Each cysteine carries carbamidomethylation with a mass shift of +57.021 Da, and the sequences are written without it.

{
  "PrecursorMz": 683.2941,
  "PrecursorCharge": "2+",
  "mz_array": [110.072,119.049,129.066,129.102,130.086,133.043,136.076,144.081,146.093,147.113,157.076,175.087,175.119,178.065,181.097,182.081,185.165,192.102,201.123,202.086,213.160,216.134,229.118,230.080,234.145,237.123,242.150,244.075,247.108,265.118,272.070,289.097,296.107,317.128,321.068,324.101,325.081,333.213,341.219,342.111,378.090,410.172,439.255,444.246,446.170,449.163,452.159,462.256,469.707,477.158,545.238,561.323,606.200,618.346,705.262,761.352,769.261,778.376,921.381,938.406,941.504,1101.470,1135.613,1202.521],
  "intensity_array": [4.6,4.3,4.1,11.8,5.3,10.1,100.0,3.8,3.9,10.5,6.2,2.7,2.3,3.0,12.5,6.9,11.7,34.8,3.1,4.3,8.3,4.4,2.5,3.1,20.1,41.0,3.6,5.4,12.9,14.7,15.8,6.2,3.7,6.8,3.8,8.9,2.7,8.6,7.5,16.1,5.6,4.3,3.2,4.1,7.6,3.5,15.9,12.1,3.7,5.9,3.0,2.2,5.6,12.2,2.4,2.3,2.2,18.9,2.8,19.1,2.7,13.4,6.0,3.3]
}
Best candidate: YTYCCGVEVSK
Match confidence: firm
Alternatives: -
Mods: only the fixed ones
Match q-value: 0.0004
Fragment ions: y1-H2O = 129.102, y1-NH3 = 130.086, imm(C(cam)) = 133.043, imm(Y) = 136.076, y1 = 147.113, VE-CO internal = 201.123, y2-H2O = 216.134, VE internal = 229.118, y2 = 234.145, a2 = 237.123, b2-H2O = 247.108, b2 = 265.118, YC-CO internal = 296.107, CGV internal = 317.128, CC internal = 321.068, YC internal = 324.101, y3 = 333.213, CCG internal = 378.090, b3-H2O = 410.172, y4-H2O = 444.246, CGVE internal = 446.170, y4 = 462.256, y8^2 = 469.707, CCGV internal = 477.158, y5 = 561.323, y6 = 618.346, y7-NH3 = 761.352, y7 = 778.376, y8-NH3 = 921.381, y8 = 938.406, y9 = 1101.470, y10 = 1202.521

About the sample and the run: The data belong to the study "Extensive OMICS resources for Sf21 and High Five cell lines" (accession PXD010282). Species listed for the study: Spodoptera frugiperda and Trichoplusia ni. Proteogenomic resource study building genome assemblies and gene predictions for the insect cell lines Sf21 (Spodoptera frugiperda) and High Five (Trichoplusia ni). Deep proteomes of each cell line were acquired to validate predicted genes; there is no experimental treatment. Enzyme: trypsin. These are deconvoluted peaks, so an ion of higher charge, the precursor included, can appear at its 1+ m/z.